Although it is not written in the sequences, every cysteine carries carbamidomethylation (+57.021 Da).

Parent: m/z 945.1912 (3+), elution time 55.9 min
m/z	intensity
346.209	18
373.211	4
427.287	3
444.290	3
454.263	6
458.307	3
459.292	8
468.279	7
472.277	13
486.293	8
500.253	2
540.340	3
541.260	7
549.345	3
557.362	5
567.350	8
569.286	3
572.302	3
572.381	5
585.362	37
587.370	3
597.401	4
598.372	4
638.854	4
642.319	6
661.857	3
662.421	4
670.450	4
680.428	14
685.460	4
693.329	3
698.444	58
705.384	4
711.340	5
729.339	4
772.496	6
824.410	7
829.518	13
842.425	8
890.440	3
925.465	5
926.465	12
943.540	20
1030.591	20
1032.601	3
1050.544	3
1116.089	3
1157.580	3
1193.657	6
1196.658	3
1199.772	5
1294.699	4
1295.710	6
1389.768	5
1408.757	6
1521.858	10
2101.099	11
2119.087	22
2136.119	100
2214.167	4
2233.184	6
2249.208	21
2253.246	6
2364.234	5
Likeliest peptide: LVTSALIPNTDITSLTYSNGSLIIGAAK
Confidence in the match: 90%
PTMs: none; Elemental formula: C126H213N31O42; Calculated monoisotopic mass: 2832.5484 Da; Error: +1.2 ppm; Matched intensity: 69%; Protein's organism: Flavobacterium johnsoniae; Measured neutral mass: 2832.552 Da
Assignments: y4+ at 346.209; internal TSAL at 373.211; b5-H2O+ at 454.263; y5+ at 459.292; b5+ at 472.277; internal PNTDI at 541.260; b6-H2O+ at 567.350; y6+ at 572.381; b6+ at 585.362; y13-H2O++ at 638.854; a7+ at 670.450; b7-H2O+ at 680.428; y7+ at 685.460; b7+ at 698.444; y8+ at 772.496; y9+ at 829.518; y11+ at 1030.591; y22-H2O++ at 1116.089; y12+ at 1193.657; y13+ at 1294.699; y13+ isotope at 1295.710; y14-H2O+ at 1389.768; b14-H2O+ at 1408.757; b15-H2O+ at 1521.858; y21-NH3+ at 2119.087; y21+ at 2136.119; y22+ at 2249.208

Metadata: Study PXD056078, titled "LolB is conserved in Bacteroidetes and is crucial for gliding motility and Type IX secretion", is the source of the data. Sample: Flavobacterium johnsoniae. Proteolysis: trypsin. Instrument: timsTOF Pro.